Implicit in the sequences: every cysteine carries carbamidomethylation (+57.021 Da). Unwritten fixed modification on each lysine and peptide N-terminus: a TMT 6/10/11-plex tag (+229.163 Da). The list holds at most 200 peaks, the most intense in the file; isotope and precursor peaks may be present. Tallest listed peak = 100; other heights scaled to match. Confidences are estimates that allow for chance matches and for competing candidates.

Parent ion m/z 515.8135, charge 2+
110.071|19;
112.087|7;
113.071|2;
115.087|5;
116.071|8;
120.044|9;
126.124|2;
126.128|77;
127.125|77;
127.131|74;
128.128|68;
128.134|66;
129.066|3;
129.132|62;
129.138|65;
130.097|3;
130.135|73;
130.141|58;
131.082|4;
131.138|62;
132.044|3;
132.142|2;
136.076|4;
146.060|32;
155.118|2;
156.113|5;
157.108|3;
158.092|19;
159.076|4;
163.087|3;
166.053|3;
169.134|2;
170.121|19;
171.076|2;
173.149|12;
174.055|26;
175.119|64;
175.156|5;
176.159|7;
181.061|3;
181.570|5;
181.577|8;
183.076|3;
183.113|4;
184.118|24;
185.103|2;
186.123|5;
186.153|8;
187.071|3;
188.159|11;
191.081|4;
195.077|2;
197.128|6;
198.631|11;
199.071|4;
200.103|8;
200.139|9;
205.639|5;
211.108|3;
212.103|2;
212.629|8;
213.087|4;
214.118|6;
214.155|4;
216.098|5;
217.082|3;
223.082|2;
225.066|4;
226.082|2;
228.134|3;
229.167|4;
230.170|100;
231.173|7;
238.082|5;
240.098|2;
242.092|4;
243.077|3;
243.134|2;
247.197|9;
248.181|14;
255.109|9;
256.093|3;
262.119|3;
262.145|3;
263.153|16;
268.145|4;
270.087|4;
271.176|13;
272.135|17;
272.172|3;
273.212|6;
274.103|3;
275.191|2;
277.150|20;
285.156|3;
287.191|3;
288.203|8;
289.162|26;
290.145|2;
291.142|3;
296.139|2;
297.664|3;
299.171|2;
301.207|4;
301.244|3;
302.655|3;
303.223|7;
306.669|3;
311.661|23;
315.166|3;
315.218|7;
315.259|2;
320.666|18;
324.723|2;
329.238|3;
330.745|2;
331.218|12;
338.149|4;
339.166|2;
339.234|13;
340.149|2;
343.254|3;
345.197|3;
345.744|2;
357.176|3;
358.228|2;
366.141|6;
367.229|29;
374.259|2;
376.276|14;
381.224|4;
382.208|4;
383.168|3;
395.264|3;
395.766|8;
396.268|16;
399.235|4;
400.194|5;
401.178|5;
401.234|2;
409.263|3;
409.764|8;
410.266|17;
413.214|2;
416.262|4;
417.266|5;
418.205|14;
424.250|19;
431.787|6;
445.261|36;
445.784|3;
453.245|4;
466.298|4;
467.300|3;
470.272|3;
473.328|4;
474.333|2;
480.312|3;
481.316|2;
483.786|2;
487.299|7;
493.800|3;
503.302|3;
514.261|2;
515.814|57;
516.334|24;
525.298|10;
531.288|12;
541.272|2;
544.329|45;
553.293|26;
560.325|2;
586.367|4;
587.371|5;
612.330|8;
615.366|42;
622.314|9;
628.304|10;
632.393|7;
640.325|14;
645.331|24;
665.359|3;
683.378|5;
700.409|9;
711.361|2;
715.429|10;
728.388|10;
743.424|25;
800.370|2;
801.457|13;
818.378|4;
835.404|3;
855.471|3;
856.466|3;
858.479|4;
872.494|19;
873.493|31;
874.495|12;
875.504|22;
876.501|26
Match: TNVAQIR
Posterior probability: 0.99
Runners-up: -
Chemical formula: C41[13C]4H80N13[15N]O13
Backbone bonds with an ion: 6 of 6
Precursor neutral mass: 1029.612 Da
Matched peaks:
| m/z | ion |
|---|---|
| 230.170 | intact tag |
| 126.128 | tag reporter |
| 127.125 | tag reporter |
| 127.131 | tag reporter |
| 130.135 | tag reporter |
| 128.128 | tag reporter |
| 128.134 | tag reporter |
| 129.138 | tag reporter |
| 175.119 | y1+ |
| 131.138 | tag reporter |
| 129.132 | tag reporter |
| 130.141 | tag reporter |
| 515.814 | parent++ |
| 544.329 | b3+ |
| 615.366 | b4+ |
| 445.261 | b2+ |
| 743.424 | b5+ |
| 158.092 | y1-NH3+ |
| 271.176 | y2-NH3+ |
| 331.218 | b1+ |
| 715.429 | a5+ |
| 700.409 | y6+ |
| 288.203 | y2+ |
| 231.173 | intact tag 13C |
| 487.299 | y4+ |
| 112.087 | immonium R-NH3 |
| 303.223 | a1+ |
| 417.266 | a2+ |
| 587.371 | a4+ |
| 683.378 | y6-NH3+ |
| 416.262 | y3+ |
| 399.235 | y3-NH3+ |
| 586.367 | y5+ |
| 285.156 | internal NVA |
| 470.272 | y4-NH3+ |
| 157.108 | y1-H2O+ |
| 132.142 | tag reporter 13C |
| 126.124 | tag reporter |
| 299.171 | internal VAQ |
| 413.214 | internal NVAQ |

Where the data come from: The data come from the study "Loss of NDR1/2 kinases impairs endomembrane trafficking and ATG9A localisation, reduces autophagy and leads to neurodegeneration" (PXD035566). Source organism: Mus musculus. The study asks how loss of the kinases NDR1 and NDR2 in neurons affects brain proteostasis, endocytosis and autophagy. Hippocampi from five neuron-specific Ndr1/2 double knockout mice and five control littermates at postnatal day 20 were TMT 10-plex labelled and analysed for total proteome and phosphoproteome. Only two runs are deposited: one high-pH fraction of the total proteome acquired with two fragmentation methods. Digested with trypsin. Spectra were recorded on Orbitrap Eclipse using HCD fragmentation.